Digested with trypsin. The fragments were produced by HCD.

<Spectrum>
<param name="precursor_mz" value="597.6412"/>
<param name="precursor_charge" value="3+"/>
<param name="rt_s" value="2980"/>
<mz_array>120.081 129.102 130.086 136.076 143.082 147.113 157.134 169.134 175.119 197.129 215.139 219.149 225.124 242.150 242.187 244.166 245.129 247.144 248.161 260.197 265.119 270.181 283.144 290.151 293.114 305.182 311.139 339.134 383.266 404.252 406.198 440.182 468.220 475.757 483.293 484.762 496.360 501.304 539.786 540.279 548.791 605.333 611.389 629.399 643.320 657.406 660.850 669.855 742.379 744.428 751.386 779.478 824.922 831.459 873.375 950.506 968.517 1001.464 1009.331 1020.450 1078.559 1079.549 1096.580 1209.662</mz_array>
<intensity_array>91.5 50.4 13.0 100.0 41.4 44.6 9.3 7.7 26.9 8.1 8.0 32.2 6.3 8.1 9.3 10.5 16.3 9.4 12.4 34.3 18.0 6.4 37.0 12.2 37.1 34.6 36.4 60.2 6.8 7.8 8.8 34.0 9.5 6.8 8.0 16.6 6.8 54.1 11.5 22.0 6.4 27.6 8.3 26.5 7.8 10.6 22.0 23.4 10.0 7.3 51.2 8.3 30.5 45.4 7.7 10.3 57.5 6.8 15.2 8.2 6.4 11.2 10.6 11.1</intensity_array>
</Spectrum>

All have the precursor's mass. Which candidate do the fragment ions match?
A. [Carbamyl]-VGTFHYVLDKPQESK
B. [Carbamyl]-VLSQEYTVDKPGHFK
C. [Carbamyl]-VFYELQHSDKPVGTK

C; [Carbamyl]-VFYELQHSDKPVGTK. b and y ions that find a matching peak: 3 for A, 3 for B and 19 for C.

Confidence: 99%
What each peak is: 136.076 [imm(Y)] | 120.081 [imm(F)] | 968.517 [y9] | 501.304 [y5] | 751.386 [y13^2] | 129.102 [y1-18] | 831.459 [y8] | 147.113 [y1] | 143.082 [b1] | 293.114 [int YE] | 283.144 [int FY-28] | 311.139 [int FY] | 305.182 [y3] | 440.182 [int FYE] | 824.922 [y14^2] | 605.333 [y11^2] | 629.399 [y6] | 669.855 [y12^2] | 660.850 [y12-18^2] | 540.279 [y10-17^2] | 265.119 [int YE-28] | 484.762 [y9^2] | 130.086 [y1-17] | 248.161 [y2] | 290.151 [b2] | 539.786 [y10-18^2] | 1079.549 [y10-17] | 1209.662 [y11] | 1096.580 [y10] | 950.506 [y9-18] | 742.379 [y13-18^2] | 468.220 [int HSDK] | 406.198 [int YEL] | 611.389 [y6-18] | 197.129 [int PV] | 242.150 [y5-18^2] | 483.293 [y5-18] | 404.252 [y4] | 169.134 [int PV-28] | 744.428 [y7] | 475.757 [y9-18^2] | 548.791 [y10^2] | 1078.559 [y10-18]